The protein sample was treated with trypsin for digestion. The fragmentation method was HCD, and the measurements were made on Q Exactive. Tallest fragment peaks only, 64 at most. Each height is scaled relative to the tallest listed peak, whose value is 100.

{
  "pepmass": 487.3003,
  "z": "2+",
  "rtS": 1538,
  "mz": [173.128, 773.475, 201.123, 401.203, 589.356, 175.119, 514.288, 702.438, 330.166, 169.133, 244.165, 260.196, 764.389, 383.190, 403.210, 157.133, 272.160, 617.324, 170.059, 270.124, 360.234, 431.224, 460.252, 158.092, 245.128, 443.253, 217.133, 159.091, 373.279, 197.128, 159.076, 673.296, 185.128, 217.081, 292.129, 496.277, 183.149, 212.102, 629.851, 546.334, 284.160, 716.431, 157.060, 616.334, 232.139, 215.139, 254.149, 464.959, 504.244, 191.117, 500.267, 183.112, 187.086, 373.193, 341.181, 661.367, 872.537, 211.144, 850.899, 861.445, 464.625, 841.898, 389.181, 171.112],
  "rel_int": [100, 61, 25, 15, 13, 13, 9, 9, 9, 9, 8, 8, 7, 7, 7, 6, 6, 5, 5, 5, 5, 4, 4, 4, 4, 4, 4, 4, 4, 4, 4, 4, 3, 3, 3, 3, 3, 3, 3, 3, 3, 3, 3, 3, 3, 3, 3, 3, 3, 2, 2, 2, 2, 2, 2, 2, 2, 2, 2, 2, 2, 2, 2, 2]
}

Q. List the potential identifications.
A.
1) TVAISEIIK | very strong

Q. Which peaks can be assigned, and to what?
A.
- y2, 260.196
- y3, 373.279
- y5, 589.356
- y6, 702.438
- y7, 773.475
- y8, 872.537
- b2, 201.123
- b3, 272.160
- b2-H2O, 183.112
- b3-H2O, 254.149
- a2, 173.128
- a3, 244.165
- AI-CO internal, 157.133
- VA internal, 171.112
- AI internal, 185.128
- SE internal, 217.081
- ISE internal, 330.166
- AISE internal, 401.203

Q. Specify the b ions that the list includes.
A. b2 and b3.

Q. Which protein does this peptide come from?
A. Ribonuclease P protein subunit p25-like protein (LOC104232950, A0A1U7WX88, Nicotiana sylvestris), residues 60 to 68.

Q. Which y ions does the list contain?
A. y2, y3, y5, y6, y7 and y8.

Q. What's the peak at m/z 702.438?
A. It is y6 at m/z 702.438: the last 6 residues (ISEIIK), charge 1+.